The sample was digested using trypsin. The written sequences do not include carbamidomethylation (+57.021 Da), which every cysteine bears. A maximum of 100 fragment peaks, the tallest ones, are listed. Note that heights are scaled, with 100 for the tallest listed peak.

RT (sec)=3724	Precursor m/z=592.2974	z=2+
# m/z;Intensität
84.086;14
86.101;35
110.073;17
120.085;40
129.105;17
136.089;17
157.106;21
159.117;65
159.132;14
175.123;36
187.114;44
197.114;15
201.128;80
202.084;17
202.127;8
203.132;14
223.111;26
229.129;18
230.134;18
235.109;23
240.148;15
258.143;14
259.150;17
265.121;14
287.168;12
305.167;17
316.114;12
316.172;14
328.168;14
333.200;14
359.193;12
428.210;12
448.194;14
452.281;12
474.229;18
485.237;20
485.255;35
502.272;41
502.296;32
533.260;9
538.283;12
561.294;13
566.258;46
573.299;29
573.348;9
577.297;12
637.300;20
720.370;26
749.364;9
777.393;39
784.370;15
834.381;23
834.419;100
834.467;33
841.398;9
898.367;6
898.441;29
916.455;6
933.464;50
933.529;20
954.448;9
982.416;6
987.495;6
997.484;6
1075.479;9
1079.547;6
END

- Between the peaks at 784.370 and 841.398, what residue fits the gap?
  It works out to 57.028, which fits glycine (G) (residue mass 57.021).

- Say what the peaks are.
  m/z 157.106: y1-H2O
m/z 159.117: a2
m/z 175.123: y1
m/z 187.114: b2
m/z 502.272: y4-CH4SO
m/z 566.258: y4
m/z 637.300: y5
m/z 720.370: y6-CH4SO
m/z 777.393: y7-CH4SO
m/z 784.370: y6
m/z 834.419: y8-CH4SO
m/z 841.398: y7
m/z 898.441: y8
m/z 997.484: y9
m/z 1079.547: y10-NH3

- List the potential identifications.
  SVVGGFAPFM[+15.9949]R
Est. probability: 99%

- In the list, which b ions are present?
  b2.

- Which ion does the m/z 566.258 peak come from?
  m/z 566.258 is identified as y4, representing the last 4 residues (PFMR), charge 1+.

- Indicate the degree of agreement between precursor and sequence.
  Against the calculated m/z of 592.3001, the error is -4.5 ppm.

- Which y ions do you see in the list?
  y1, y4, y5, y6, y7, y8 and y9.